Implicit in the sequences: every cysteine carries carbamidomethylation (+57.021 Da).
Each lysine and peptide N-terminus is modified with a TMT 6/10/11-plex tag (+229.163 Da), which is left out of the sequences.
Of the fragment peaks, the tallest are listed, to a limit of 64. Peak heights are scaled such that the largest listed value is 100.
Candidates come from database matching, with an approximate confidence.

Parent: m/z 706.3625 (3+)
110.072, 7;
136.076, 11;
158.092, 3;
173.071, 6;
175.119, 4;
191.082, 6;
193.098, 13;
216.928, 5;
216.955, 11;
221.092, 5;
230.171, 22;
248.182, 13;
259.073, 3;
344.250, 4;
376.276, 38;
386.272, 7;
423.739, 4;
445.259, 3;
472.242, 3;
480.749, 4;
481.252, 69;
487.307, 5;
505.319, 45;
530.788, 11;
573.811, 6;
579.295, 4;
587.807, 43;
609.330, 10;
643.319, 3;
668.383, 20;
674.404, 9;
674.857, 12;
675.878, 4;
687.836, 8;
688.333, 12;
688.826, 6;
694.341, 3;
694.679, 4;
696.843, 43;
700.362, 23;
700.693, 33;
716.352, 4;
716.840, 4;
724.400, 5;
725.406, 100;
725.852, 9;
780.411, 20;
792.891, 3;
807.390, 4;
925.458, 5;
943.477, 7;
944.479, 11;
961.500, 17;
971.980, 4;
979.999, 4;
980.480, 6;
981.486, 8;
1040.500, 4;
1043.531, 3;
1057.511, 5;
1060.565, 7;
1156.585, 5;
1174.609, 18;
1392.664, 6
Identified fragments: 376.28: y(1); 505.32: y(2); 668.38: y(3); 725.41: y(4); 943.48: y(5); 472.24: y(5)^2; 1057.51: y(6); 1156.59: y(7); 386.27: b(1); 423.74: b(5)^2; 961.50: b(6); 481.25: b(6)^2; 1060.57: b(7); 530.79: b(7)^2; 1174.61: b(8); 587.81: b(8)^2; 1392.66: b(9); 696.84: b(9)^2; 487.31: y(2)-H2O; 925.46: y(5)-H2O; 1040.50: y(6)-NH3; 944.48: b(6)-NH3; 1043.53: b(7)-NH3; 579.30: b(8)-NH3^2; 687.84: b(9)-H2O^2; 688.33: b(9)-NH3^2; 716.35: b(10)-H2O^2; 716.84: b(10)-NH3^2; 700.36: prec-H2O^3; 700.69: prec-NH3^3; 193.10: int(GY-CO); 221.09: int(GY); 136.08: imm. Y; 230.17: whole tag
Top candidate: RPFSEDVNW[Dioxidation]GYEK - probable
Mods: dioxidation on W9; Chemical formula: C90[13C]8H143N21[15N]2O29; Theoretical neutral mass: 2116.0631 Da; Precursor mass error: +1.2 ppm; Cleavages seen: 9 of 12; Taxon: Rattus norvegicus; Precursor neutral mass: 2116.066 Da; Residues whose order the peaks leave open: P2-E5

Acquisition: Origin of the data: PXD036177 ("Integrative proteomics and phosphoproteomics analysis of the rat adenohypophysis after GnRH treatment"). Organism of origin: Rattus norvegicus. The sample: material: adenohypophysis; multiplexed conditions: negative control and GnRH (gonadorelin) treated. The peptides result from digestion with trypsin. Instrument: Q Exactive HF; fragmentation: HCD.